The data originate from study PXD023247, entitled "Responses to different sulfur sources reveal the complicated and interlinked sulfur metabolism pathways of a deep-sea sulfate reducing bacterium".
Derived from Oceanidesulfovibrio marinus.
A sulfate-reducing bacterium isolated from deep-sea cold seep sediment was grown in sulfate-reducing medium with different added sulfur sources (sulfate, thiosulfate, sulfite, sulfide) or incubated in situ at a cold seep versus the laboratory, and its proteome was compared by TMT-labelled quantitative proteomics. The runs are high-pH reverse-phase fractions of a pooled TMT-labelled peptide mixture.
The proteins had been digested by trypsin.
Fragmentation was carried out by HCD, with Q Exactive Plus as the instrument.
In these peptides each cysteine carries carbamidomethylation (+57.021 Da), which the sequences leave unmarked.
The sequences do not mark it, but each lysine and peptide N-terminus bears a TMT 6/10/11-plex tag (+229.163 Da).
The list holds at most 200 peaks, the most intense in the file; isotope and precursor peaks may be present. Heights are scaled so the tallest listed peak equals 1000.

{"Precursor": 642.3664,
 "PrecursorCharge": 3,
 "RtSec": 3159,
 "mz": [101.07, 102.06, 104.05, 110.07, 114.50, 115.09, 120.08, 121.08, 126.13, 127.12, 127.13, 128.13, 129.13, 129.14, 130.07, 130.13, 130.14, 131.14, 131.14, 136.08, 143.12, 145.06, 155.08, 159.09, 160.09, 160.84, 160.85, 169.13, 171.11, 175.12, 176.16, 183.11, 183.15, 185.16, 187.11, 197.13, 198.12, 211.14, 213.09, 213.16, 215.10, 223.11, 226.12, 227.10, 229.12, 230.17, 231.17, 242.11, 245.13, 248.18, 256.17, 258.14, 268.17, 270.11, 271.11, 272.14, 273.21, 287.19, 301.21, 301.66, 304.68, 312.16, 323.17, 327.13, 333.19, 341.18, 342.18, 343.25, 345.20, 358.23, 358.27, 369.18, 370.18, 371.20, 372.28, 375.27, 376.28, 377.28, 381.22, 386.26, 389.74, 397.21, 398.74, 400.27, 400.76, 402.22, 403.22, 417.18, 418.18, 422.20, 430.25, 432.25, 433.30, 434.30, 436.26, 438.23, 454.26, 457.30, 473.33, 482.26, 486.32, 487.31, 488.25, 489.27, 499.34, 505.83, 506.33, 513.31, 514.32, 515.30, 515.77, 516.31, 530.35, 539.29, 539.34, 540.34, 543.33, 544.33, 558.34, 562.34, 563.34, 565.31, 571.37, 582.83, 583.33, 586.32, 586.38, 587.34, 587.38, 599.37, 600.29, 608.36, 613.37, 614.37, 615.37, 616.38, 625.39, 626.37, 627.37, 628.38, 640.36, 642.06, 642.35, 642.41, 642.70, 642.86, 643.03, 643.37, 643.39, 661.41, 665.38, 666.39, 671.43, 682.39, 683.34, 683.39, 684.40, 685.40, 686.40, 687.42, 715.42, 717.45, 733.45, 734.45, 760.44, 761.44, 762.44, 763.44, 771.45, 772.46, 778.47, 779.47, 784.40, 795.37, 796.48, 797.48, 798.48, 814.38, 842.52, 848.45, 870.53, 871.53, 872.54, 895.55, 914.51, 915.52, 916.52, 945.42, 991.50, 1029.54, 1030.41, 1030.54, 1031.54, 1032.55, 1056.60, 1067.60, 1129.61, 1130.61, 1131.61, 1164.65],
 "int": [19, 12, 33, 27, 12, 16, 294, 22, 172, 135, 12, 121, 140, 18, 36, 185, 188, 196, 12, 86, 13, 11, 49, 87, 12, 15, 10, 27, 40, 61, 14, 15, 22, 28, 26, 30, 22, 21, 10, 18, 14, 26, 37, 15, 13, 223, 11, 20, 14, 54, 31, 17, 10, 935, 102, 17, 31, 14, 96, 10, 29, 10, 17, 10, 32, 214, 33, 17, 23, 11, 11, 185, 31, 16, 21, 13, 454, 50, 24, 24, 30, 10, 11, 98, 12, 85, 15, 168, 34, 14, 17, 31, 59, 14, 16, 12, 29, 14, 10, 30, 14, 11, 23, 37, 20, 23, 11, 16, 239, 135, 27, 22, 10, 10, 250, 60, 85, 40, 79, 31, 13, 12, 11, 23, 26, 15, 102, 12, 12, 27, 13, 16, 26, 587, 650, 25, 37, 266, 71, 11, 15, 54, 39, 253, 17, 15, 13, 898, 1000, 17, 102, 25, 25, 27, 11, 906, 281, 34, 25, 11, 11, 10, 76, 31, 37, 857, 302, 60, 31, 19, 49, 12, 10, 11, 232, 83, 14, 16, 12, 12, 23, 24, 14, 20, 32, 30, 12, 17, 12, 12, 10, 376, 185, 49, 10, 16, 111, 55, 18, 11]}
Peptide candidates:
  GDLVFPGDVLGSYK	confident
Theoretical neutral mass: 1924.0712 Da | Explained intensity: 62% | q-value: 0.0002 | Stretches of unproven order: G7-D8
Assigned peaks:
- immonium F, 120.08
- immonium F isotope, 121.08
- reporter, 126.13
- reporter, 127.12
- reporter, 127.13
- reporter, 128.13
- reporter, 129.13
- reporter, 129.14
- reporter, 130.13
- reporter, 130.14
- reporter, 131.14
- reporter, 131.14
- immonium Y, 136.08
- internal-LG-CO, 143.12
- internal-GS, 145.06
- internal-PG, 155.08
- internal-LG, 171.11
- internal-LV-CO, 185.16
- internal-DV-CO, 187.11
- internal-LV, 213.16
- internal-DV, 215.10
- internal-DL, 229.12
- tag ion, 230.17
- tag ion isotope, 231.17
- internal-FP, 245.13
- internal-LGS, 258.14
- internal-PGD, 270.11
- internal-PGD isotope, 271.11
- b_1, 287.19
- y_3-H2O++, 304.68
- y_4-H2O++, 333.19
- y_1-H2O, 358.27
- internal-PGDV, 369.18
- internal-PGDV isotope, 370.18
- y_1, 376.28
- y_1 isotope, 377.28
- y_5-H2O++, 389.74
- y_5++, 398.74
- b_2, 402.22
- b_2 isotope, 403.22
- internal-FPGD, 417.18
- internal-FPGD isotope, 418.18
- internal-PGDVL, 482.26
- a_3, 487.31
- b_3, 515.30
- b_3 isotope, 516.31
- y_2, 539.34
- y_2 isotope, 540.34
- y_9++, 582.83
- y_9++ isotope, 583.33
- a_4, 586.38
- a_4 isotope, 587.38
- y_3-H2O, 608.36
- b_4, 614.37
- y_3, 626.37
- y_3 isotope, 627.37
- y_3 2nd isotope, 628.38
- y_4-H2O, 665.38
- y_4-H2O isotope, 666.39
- y_4, 683.39
- y_4 isotope, 684.40
- y_4 2nd isotope, 685.40
- y_4 3rd isotope, 686.40
- a_5, 733.45
- a_5 isotope, 734.45
- b_5, 761.44
- b_5 isotope, 762.44
- b_5 2nd isotope, 763.44
- y_5-H2O, 778.47
- y_5-H2O isotope, 779.47
- y_5, 796.48
- y_5 isotope, 797.48
- y_5 2nd isotope, 798.48
- y_6, 895.55
- b_8, 1030.54
- b_8 isotope, 1031.54
- b_8 2nd isotope, 1032.55
- y_8, 1067.60
- b_9, 1129.61
- b_9 isotope, 1130.61
- b_9 2nd isotope, 1131.61
- y_9, 1164.65